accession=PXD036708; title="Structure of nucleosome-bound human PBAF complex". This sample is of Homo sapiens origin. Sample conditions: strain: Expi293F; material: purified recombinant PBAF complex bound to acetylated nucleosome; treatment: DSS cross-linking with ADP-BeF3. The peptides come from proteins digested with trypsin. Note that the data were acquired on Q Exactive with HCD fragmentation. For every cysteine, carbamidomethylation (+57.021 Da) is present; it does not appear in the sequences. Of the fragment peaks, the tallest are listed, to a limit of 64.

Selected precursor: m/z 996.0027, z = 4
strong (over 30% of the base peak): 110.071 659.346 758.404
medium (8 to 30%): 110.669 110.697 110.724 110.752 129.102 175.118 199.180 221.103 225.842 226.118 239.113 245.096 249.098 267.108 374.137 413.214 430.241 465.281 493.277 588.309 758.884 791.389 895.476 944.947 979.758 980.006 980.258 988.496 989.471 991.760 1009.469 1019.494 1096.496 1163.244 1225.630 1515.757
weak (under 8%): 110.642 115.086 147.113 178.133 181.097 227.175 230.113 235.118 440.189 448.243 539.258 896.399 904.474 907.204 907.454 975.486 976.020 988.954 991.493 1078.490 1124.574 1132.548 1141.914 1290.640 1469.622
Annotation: 110.07 immonium H, 175.12 y1, 199.18 a2, 221.10 int(TH-H2O), 226.12 int(PQ), 227.18 b2, 230.11 int(QT), 235.12 int(HP), 239.11 int(TH), 249.10 int(EH-H2O), 267.11 int(EH), 413.21 y4-NH3, 430.24 y4, 440.19 int(SSHQ), 448.24 y9^2+, 465.28 a4, 493.28 b4, 588.31 y6, 659.35 y7, 758.40 y8, 895.48 y9, 979.76 prec-CH4SO^4+, 980.01 b17^2+, 988.50 b9, 991.49 prec-NH3^4+, 1124.57 y11, 1163.24 y32^3+, 1225.63 y12
Best candidate: LIEHPSSSHQM(+15.99)LSEIRPQAIEQVQTQTHVASAPASR selected as M+1, 70%; or LIEHPSSSHQM(+15.99)LSEIRPQAIEQ(+0.98)VQTQTHVASAPASR, 5%
Neutral mass: 3979.982 Da (M+1 peak)